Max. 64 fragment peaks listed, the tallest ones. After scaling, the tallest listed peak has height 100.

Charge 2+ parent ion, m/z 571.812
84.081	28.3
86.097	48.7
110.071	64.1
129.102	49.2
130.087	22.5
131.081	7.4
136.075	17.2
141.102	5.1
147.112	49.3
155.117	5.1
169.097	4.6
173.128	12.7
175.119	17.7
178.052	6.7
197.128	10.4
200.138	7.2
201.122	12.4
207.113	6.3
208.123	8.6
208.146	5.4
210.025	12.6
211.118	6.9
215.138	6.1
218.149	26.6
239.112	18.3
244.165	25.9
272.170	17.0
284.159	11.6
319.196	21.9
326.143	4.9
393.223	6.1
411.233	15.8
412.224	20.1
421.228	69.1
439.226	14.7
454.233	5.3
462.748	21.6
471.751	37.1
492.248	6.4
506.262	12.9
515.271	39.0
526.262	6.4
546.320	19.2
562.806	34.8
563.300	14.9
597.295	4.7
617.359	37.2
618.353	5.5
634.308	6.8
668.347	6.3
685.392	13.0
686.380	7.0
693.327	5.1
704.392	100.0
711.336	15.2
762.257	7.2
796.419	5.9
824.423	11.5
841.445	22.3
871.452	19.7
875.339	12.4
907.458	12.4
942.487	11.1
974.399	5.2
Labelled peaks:
y1 +K: 147.112
y2 +A: 218.149
y3 +T: 319.196
y6 +GGL: 546.320
y7 +A: 617.359
y8 +S: 704.392
y9 +H: 841.445
y9++: 421.228
y10 +T: 942.487
y10++: 471.751
y11++ +S: 515.271
b2 +LS: 201.122
b4 +TH: 439.226
b5 +S: 526.262
b6 +A: 597.295
b8 +GG: 711.336
b9 +L: 824.423
y1-H2O: 129.102
y1-NH3: 130.087
y2-H2O: 200.138
y8-H2O: 686.380
y9-H2O++: 412.224
y10-H2O++: 462.748
y11-H2O++: 506.262
b3-H2O: 284.159
b8-H2O: 693.327
b10-H2O: 907.458
b10-H2O++: 454.233
a2: 173.128
a4: 411.233
precursor-H2O++: 562.806
precursor-NH3++: 563.300
LT-H2O internal: 197.128
TH-CO internal: 211.118
LT internal: 215.138
TH internal: 239.112
STH internal: 326.143
imm. K-NH3: 84.081
imm. L/I: 86.097
imm. H: 110.071
Best match: LSTHSAGGLTAK
Assignment confidence: high, 99%
Lower-ranked matches: none
PTMs: none; Molecular formula: C48H83N15O17; Bonds covered: 10 of 11; Source protein: Putative pterin-4-alpha-carbinolamine dehydratase (RAM_41320, A0A9R0P5W0); Location: 68-79

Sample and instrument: organism=Amycolatopsis mediterranei S699. The sample: material: cells. The digestion used trypsin. Note that the instrument was Q Exactive.